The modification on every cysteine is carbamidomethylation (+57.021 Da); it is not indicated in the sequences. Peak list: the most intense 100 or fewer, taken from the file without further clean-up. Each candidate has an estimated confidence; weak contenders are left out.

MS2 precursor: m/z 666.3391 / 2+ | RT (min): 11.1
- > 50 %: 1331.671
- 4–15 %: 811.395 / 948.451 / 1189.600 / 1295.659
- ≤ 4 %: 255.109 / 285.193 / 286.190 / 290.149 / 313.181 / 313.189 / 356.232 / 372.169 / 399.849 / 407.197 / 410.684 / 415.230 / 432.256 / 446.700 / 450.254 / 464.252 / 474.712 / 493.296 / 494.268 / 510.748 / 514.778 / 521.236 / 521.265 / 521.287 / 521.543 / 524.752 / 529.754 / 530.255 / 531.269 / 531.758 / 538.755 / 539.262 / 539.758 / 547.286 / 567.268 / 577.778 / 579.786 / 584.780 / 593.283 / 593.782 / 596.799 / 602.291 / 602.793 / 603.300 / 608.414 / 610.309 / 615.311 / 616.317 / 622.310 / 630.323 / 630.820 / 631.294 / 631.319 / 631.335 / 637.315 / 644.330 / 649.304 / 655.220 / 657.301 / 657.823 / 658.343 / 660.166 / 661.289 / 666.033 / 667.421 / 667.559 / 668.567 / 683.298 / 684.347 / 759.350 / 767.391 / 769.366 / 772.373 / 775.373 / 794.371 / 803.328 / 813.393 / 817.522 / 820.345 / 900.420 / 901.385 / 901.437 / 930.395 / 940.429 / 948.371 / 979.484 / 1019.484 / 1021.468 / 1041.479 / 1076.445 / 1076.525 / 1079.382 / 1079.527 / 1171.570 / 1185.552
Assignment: AALGAHYTDREK, probability 99%
Modified residues: none | Chemical formula: C57H90N18O19 | Calculated monoisotopic mass: 1330.6630 Da | Matched intensity: 75% | Bond coverage: 10 of 11 | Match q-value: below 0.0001 | Protein: site-specific DNA-methyltransferase (adenine-specific) (CCNA_00869, A0A0H3C6H9) | Residues: 301-312 | Organism: Caulobacter vibrioides | Neutral mass: 1330.664 Da
Peak labels: 432.26 [y3] | 547.29 [y4] | 811.40 [y6] | 948.45 [y7] | 1019.48 [y8] | 1076.53 [y9] | 538.76 [y9²⁺] | 1189.60 [y10] | 630.82 [y11²⁺] | 313.19 [b4] | 521.29 [b6] | 684.35 [b7] | 900.42 [b9] | 1185.55 [b11] | 593.28 [b11²⁺] | 415.23 [y3-NH3] | 630.32 [y5-H2O] | 631.29 [y5-NH3] | 794.37 [y6-NH3] | 529.75 [y9-H2O²⁺] | 1171.57 [y10-H2O] | 622.31 [y11-NH3²⁺] | 767.39 [b8-H2O] | 584.78 [b11-NH3²⁺] | 285.19 [a4] | 657.82 [precursor-NH3²⁺] | 1331.67 [precursor] | 372.17 [AHY internal] | 530.26 [y9-H2O²⁺+i] | 593.78 [b11²⁺+i]

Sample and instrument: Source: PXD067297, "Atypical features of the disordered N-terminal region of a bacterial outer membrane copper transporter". Sample source (organism): Caulobacter vibrioides NA1000. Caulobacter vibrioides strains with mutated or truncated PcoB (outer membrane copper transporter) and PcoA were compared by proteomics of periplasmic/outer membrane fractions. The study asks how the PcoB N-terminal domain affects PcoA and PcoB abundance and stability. Conditions of this sample: strain: NA1000; medium: PYE. The proteins underwent trypsin digestion. Spectrometer: timsTOF Pro.